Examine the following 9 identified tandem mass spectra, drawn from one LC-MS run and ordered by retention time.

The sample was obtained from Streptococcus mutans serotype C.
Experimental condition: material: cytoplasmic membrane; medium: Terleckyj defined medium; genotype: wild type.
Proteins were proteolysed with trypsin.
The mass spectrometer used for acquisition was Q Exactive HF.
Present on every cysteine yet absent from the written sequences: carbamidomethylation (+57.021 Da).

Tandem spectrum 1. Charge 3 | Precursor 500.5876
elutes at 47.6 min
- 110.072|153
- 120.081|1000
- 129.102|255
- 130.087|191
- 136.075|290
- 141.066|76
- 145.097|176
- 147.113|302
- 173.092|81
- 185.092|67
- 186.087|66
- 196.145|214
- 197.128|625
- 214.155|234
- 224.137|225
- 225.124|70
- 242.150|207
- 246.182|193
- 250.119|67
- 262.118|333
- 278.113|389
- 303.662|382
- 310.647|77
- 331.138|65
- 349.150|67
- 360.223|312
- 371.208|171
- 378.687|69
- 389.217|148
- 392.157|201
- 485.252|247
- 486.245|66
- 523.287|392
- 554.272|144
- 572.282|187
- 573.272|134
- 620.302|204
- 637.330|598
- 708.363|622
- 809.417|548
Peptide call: QLFNSTTANYNVK
Confidence: 0.99
Calculated monoisotopic mass: 1498.7416 Da | Error: -0.4 ppm | From protein: LemA family protein (lemA, Q93D94) | Organism: Streptococcus mutans
Annotation: 120.081 -> immonium F | 129.102 -> y1-H2O | 130.087 -> y1-NH3 | 136.075 -> immonium Y | 145.097 -> TA-CO internal | 147.113 -> y1 | 173.092 -> TA internal | 186.087 -> AN internal | 214.155 -> a2 | 224.137 -> b2-H2O | 225.124 -> b2-NH3 | 242.150 -> b2 | 246.182 -> y2 | 250.119 -> NY-CO internal | 262.118 -> FN internal | 278.113 -> NY internal | 331.138 -> FNS-H2O internal | 349.150 -> FNS internal | 360.223 -> y3 | 371.208 -> b3-H2O | 389.217 -> b3 | 392.157 -> NYN internal | 485.252 -> b4-H2O | 523.287 -> y4 | 572.282 -> b5-H2O | 573.272 -> b5-NH3 | 620.302 -> y5-NH3 | 637.330 -> y5 | 708.363 -> y6 | 809.417 -> y7

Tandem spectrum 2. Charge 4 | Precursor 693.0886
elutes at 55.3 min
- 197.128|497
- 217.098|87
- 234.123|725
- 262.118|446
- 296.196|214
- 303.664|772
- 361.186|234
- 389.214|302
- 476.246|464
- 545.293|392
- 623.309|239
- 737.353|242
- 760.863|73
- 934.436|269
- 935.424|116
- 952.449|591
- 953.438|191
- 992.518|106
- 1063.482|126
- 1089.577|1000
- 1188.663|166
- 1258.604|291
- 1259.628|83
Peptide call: NFVEEKEKGLDTEVAQGGTNFSGGQK
Confidence: 0.90
Calculated monoisotopic mass: 2768.3253 Da | Error: -0.0 ppm | From protein: ABC transporter ATP-binding protein (IGS65_003585, A0AAX1K4C0) | Organism: Streptococcus mutans
Annotation: 234.123 -> a2 | 262.118 -> b2 | 361.186 -> b3 | 389.214 -> y4 | 476.246 -> y5 | 623.309 -> y6 | 737.353 -> y7 | 934.436 -> y10-H2O | 935.424 -> y10-NH3 | 952.449 -> y10 | 1063.482 -> y11-NH3

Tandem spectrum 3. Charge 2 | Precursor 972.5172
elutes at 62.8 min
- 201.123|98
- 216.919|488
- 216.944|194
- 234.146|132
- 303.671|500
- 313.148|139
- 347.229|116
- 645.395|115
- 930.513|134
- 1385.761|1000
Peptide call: EVSDKPASTVGEVGQILSK
Confidence: 0.90
Calculated monoisotopic mass: 1943.0211 Da | Error: -0.7 ppm | From protein: DAK2 domain-containing protein (IGS65_006665, A0AAX1K0X4) | Organism: Streptococcus mutans
Annotation: 201.123 -> a2 | 234.146 -> y2 | 347.229 -> y3 | 645.395 -> y6 | 930.513 -> y9 | 1385.761 -> y14

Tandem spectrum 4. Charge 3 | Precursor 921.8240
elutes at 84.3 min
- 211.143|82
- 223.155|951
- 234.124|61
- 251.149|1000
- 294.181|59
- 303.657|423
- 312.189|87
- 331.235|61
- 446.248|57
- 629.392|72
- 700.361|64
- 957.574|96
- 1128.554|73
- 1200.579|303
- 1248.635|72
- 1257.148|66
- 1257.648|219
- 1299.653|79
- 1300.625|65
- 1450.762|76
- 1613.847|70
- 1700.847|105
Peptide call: HLPLTLSMGISYGNANHSQIGQIALK
Confidence: 0.90
Calculated monoisotopic mass: 2762.4538 Da | Error: -1.3 ppm | From protein: Cyclic-di-AMP phosphodiesterase (IGS65_007480, A0AAX1K1C2) | Organism: Streptococcus mutans
Annotation: 211.143 -> LP internal | 223.155 -> a2 | 251.149 -> b2 | 294.181 -> PLT-H2O internal | 312.189 -> PLT internal | 331.235 -> y3 | 629.392 -> y6 | 957.574 -> y9 | 1248.635 -> y24-NH3++ | 1257.148 -> y24++ | 1450.762 -> y14 | 1613.847 -> y15 | 1700.847 -> y16

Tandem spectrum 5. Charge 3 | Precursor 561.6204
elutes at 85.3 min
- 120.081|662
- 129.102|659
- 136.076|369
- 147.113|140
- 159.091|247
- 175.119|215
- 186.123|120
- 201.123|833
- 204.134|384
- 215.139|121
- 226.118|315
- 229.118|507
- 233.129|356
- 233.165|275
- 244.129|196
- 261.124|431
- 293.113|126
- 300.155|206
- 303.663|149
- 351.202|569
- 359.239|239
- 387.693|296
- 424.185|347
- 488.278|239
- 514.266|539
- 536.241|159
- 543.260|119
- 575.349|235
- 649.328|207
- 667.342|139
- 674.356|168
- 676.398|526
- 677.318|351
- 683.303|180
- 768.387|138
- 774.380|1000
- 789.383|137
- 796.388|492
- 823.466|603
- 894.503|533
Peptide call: IFDKYEIPYYFGK
Confidence: 0.98
Calculated monoisotopic mass: 1681.8392 Da | Error: +0.1 ppm | From protein: ATP-dependent helicase/deoxyribonuclease subunit B (rexB, Q8DT75) | Organism: Streptococcus mutans
Annotation: 120.081 -> immonium F | 129.102 -> y1-H2O | 136.076 -> immonium Y | 147.113 -> y1 | 186.123 -> y2-H2O | 204.134 -> y2 | 233.129 -> PY-CO internal | 233.165 -> a2 | 244.129 -> b4-NH3++ | 261.124 -> PY internal | 293.113 -> YE internal | 351.202 -> y3 | 387.693 -> y6++ | 424.185 -> PYY internal | 514.266 -> y4 | 649.328 -> b5-H2O | 667.342 -> b5 | 768.387 -> a6 | 774.380 -> y6 | 796.388 -> b6
Another precursor seems to contribute: ELFKNHFIPQAEDWEALR/4 at m/z 561.54, with 175.119 -> y1 | 359.239 -> y3 | 488.278 -> y4 | 674.356 -> y5 | 789.383 -> y6

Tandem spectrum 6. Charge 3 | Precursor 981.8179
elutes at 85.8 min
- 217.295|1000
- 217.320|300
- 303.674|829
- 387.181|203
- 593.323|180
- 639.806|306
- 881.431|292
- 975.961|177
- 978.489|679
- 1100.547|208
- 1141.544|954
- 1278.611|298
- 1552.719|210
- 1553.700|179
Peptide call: LTEDATLHISESSPALHYGQEAFEGLK
Confidence: 0.90
Calculated monoisotopic mass: 2942.4298 Da | Error: +0.7 ppm | From protein: Branched-chain-amino-acid aminotransferase (IGS65_002285, A0AAX1K3V3) | Organism: Streptococcus mutans
Annotation: 593.323 -> y5 | 639.806 -> y11++ | 881.431 -> b8 | 978.489 -> y9 | 1100.547 -> y20++ | 1141.544 -> y10 | 1278.611 -> y11 | 1552.719 -> b15

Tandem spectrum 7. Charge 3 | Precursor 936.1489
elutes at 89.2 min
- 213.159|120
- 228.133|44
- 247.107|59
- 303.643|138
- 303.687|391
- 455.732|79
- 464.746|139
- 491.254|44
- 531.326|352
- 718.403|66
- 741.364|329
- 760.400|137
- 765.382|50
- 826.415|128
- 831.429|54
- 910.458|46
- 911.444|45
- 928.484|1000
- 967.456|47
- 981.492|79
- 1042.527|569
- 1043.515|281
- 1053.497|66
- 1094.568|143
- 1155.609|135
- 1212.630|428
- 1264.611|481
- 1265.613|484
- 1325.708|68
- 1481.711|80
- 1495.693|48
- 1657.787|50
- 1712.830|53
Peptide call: SSLKDIEHAINASDIGINPANDGSVIR
Confidence: 0.90
Calculated monoisotopic mass: 2805.4257 Da | Error: -0.3 ppm | From protein: Ribosome-recycling factor (frr, Q8DSY2) | Organism: Streptococcus mutans
Annotation: 213.159 -> VI internal | 228.133 -> IN internal | 455.732 -> b8++ | 464.746 -> y9++ | 491.254 -> b9++ | 531.326 -> y5 | 741.364 -> b14++ | 760.400 -> y7 | 826.415 -> b16++ | 831.429 -> y8 | 910.458 -> b8 | 911.444 -> y9-NH3 | 928.484 -> y9 | 981.492 -> b9 | 1042.527 -> y10 | 1094.568 -> b10 | 1155.609 -> y11 | 1212.630 -> y12 | 1325.708 -> y13 | 1481.711 -> b14 | 1712.830 -> y17

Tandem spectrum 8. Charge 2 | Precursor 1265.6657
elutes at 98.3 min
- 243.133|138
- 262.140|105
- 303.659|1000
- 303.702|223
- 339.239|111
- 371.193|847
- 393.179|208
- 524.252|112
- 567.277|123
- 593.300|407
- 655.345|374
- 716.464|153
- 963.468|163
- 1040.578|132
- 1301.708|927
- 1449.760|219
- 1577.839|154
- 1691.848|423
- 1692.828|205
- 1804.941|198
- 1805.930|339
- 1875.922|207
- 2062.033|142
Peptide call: IEQVNAALDQFPLKEQISLMDK
Confidence: 0.90
Calculated monoisotopic mass: 2529.3149 Da | Error: +0.8 ppm | From protein: ABC transporter substrate-binding protein/permease (IGS65_006610, A0AAX1K1S9) | Organism: Streptococcus mutans
Annotation: 243.133 -> b2 | 262.140 -> y2 | 339.239 -> PLK internal | 371.193 -> b3 | 393.179 -> y3 | 567.277 -> b5-NH3 | 593.300 -> y5 | 655.345 -> b6 | 963.468 -> y8 | 1301.708 -> y11 | 1691.848 -> y14 | 1804.941 -> y15 | 1805.930 -> y15 iso1

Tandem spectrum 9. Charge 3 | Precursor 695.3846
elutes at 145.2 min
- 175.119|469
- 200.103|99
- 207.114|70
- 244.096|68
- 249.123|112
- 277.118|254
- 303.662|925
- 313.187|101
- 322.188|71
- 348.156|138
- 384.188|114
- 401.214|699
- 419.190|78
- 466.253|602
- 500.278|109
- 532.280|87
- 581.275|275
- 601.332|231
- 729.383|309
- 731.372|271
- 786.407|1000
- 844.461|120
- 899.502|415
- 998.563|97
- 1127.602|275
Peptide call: FEAAIAQIIEVLGQTVPER
Confidence: 0.99
Calculated monoisotopic mass: 2083.1314 Da | Error: +0.3 ppm | From protein: Ferrous iron transport protein B (feoB, A0AAX1K0S7) | Organism: Streptococcus mutans
Annotation: 175.119 -> y1 | 200.103 -> AQ internal | 249.123 -> a2 | 277.118 -> b2 | 313.187 -> IAQ internal | 348.156 -> b3 | 384.188 -> y3-NH3 | 401.214 -> y3 | 419.190 -> b4 | 500.278 -> y4 | 532.280 -> b5 | 601.332 -> y5 | 729.383 -> y6 | 731.372 -> b7 | 786.407 -> y7 | 844.461 -> b8 | 899.502 -> y8 | 998.563 -> y9 | 1127.602 -> y10